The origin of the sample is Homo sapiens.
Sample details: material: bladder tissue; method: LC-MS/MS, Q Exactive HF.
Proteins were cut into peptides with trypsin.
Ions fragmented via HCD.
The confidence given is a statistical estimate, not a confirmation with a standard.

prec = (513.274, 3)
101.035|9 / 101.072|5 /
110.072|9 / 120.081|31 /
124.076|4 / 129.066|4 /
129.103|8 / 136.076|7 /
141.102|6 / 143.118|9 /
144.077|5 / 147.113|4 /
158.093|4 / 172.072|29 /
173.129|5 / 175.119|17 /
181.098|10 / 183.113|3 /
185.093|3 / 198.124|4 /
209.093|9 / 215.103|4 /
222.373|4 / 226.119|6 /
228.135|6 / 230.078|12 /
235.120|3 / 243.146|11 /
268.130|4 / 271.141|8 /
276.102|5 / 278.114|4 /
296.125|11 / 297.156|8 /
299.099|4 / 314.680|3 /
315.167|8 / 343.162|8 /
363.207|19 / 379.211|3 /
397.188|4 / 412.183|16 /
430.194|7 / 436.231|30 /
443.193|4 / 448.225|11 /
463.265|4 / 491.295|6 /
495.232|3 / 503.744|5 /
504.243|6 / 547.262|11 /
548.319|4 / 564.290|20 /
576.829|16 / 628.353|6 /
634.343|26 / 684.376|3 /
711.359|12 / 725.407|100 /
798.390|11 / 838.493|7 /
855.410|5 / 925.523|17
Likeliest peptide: (carb)-GAVDGGLSIPHSTKR
Estimated confidence: 0.99
Modified residues: carbamylation on the N-terminus
Chemical formula: C64H108N22O22
Monoisotopic mass: 1536.8009 Da
Explained intensity: 53%
Protein: Large ribosomal subunit protein uL18 (RPL5, P46777)
Neutral mass: 1536.800 Da
Stretches of unproven order: G6-L7, S12-K14
Peak assignments: y1 +R (175.119), y4 +STK (491.295), y5 +H (628.353), y5^2+ (314.680), y6 +P (725.407), y6^2+ (363.207), y7 +I (838.493), y8 +S (925.523), y8^2+ (463.265), y10^2+ +GL (548.319), y11^2+ +G (576.829), y12^2+ +D (634.343), b1 +(carb)-G (101.035), b2 +A (172.072), b3 +V (271.141), b5 +DG (443.193), y1-NH3 (158.093), a2 (144.077), a3 (243.146), internal-VD (215.103), internal-GGL (228.135), internal-DGG (230.078), internal-PH (235.120), internal-GGLS (315.167), internal-AVDG (343.162), imm(H) (110.072)